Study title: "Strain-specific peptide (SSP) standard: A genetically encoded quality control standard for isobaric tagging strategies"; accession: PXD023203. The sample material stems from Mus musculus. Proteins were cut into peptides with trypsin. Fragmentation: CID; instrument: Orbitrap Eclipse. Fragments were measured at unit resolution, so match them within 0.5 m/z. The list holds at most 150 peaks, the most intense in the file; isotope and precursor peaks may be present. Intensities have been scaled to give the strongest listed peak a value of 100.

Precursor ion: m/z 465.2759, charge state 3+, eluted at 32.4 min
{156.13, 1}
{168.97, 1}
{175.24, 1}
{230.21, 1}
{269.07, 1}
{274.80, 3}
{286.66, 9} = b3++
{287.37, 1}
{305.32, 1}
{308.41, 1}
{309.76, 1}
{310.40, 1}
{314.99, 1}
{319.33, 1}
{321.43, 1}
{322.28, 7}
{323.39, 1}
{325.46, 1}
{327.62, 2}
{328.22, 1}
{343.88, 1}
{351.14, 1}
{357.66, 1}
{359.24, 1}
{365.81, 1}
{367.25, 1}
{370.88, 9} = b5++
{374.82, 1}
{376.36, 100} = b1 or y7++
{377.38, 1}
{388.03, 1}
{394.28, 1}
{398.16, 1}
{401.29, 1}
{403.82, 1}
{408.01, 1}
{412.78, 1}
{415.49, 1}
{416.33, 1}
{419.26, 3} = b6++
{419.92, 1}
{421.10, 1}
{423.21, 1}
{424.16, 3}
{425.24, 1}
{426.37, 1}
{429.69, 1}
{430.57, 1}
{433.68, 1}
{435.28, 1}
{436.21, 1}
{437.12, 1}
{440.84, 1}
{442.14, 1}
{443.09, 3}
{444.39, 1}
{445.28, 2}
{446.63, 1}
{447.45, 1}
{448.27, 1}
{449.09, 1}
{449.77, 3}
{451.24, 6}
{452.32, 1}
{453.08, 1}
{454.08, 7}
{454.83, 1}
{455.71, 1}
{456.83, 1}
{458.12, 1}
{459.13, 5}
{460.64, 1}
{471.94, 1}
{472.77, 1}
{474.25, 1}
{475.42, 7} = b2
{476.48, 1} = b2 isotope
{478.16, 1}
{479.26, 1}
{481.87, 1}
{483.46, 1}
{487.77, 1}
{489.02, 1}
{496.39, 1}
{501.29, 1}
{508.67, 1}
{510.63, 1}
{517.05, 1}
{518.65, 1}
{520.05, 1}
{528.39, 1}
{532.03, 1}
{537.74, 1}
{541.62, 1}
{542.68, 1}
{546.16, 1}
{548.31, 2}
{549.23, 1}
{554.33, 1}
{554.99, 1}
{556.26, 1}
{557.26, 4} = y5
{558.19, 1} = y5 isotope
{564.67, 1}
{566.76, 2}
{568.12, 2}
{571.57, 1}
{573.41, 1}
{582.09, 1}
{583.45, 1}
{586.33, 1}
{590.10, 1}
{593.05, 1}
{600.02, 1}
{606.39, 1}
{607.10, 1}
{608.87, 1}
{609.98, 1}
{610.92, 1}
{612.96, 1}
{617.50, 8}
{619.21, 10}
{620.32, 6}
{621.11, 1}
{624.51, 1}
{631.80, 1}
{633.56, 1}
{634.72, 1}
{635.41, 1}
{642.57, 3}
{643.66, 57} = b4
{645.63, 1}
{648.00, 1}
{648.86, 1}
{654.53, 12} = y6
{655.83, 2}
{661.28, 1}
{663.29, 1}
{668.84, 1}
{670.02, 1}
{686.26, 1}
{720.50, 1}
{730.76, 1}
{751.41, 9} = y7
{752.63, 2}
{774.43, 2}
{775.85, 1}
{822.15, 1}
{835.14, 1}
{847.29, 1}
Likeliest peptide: (tmtpro)-AVPAPPPTSPR (confidence 0.99)
Elemental formula: C57[13C]7H105N15[15N]2O17
Intensity explained: 57%
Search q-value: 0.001
Source protein: Serine protease HTRA2, mitochondrial (Htra2, Q9JIY5)
Taxon: Mus musculus
Observed mass: 1392.806 Da
Termini: one end was not made by the enzyme
Order not fixed by the main ion series: A1-V2, P7-R11